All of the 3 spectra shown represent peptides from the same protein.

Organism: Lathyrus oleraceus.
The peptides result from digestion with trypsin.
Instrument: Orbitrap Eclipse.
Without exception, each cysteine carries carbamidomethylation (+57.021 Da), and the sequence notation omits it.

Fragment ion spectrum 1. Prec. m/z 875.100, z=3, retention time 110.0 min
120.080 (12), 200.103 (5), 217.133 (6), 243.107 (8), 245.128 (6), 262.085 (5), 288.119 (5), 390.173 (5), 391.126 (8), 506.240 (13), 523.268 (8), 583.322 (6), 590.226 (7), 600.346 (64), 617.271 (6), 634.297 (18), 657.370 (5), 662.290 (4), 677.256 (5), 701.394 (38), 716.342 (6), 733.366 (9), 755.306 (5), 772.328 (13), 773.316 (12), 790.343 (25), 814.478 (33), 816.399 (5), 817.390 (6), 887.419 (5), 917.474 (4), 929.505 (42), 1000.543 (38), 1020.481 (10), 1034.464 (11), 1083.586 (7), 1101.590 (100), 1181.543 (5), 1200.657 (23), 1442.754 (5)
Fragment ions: imm(F) = 120.080 | b2 = 200.103 | internal PF-CO = 217.133 | internal QN = 243.107 | internal PF = 245.128 | internal NM[Oxidation] = 262.085 | internal TAD = 288.119 | internal NM[Oxidation]E = 391.126 | internal PFFN = 506.240 | y5-NH3 = 583.322 | b5 = 590.226 | y5 = 600.346 | internal PFFNQ = 634.297 | b6 = 677.256 | y6 = 701.394 | internal PFFNQV = 733.366 | b7-H2O = 772.328 | b7-NH3 = 773.316 | b7 = 790.343 | y7 = 814.478 | y16(2+) = 917.474 | y8 = 929.505 | y9 = 1000.543 | b9 = 1034.464 | y10-H2O = 1083.586 | y10 = 1101.590 | y11 = 1200.657 | y13 = 1442.754
ID: AQNM[Oxidation]ESLPFFNQVTADLTPLNTR (confidence 0.99)

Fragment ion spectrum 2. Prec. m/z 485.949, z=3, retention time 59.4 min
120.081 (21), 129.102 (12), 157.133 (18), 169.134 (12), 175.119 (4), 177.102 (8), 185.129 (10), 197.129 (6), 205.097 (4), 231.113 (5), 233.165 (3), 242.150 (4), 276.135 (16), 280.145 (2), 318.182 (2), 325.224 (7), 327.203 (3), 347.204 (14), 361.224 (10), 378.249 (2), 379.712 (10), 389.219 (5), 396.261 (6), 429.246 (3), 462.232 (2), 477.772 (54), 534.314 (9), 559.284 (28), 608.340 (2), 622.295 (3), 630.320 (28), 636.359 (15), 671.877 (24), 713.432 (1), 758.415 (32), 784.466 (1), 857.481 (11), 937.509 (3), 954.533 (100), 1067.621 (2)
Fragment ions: imm(F) = 120.081 | a2 = 157.133 | internal PV-CO = 169.134 | y1 = 175.119 | internal GF-CO = 177.102 | b2 = 185.129 | internal PV = 197.129 | internal GF = 205.097 | b3 = 242.150 | internal AGF = 276.135 | y5(2+) = 280.145 | internal GFI = 318.182 | internal PVK = 325.224 | y3 = 347.204 | a4 = 361.224 | y7(2+) = 379.712 | b4 = 389.219 | internal PVKA = 396.261 | y8(2+) = 429.246 | y4 = 462.232 | y9(2+) = 477.772 | y10(2+) = 534.314 | y5 = 559.284 | internal PVKAPD = 608.340 | y6 = 630.320 | y12(2+) = 636.359 | y13(2+) = 671.877 | y7 = 758.415 | y8 = 857.481 | y9-NH3 = 937.509 | y9 = 954.533 | y10 = 1067.621
ID: IAGFIPVKAPDTAR (confidence 0.99)

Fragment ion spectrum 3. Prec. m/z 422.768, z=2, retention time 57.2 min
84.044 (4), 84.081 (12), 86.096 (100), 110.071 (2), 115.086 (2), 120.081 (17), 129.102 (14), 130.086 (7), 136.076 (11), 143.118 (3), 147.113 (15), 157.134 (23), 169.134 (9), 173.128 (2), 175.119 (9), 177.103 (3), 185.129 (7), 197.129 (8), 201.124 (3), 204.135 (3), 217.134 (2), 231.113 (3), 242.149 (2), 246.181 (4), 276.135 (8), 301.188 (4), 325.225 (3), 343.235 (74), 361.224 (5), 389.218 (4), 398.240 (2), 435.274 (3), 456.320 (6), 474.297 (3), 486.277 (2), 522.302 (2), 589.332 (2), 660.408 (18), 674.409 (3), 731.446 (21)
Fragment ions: imm(K-NH3) = 84.081 | imm(L/I) = 86.096 | imm(F) = 120.081 | y1-H2O = 129.102 | y1-NH3 = 130.086 | y1 = 147.113 | a2 = 157.134 | internal PV-CO = 169.134 | b2 = 185.129 | internal PV = 197.129 | b3 = 242.149 | y2 = 246.181 | internal AGF = 276.135 | y3-H2O = 325.225 | y3 = 343.235 | a4 = 361.224 | b4 = 389.218 | y4 = 456.320 | y6 = 660.408 | y7 = 731.446
ID: IAGFIPVK (confidence 0.99)

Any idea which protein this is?
Plastid-lipid-associated protein 4 (KIW84_015819, A0A9D5BRU4, Pisum sativum).

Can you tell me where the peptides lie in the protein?
AQNMESLPFFNQVTADLTPLNTR (163-185), IAGFIPVK (196-203), IAGFIPVKAPDTAR (196-209).

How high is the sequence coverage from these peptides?
Together they cover 37 out of 245 residues (15%).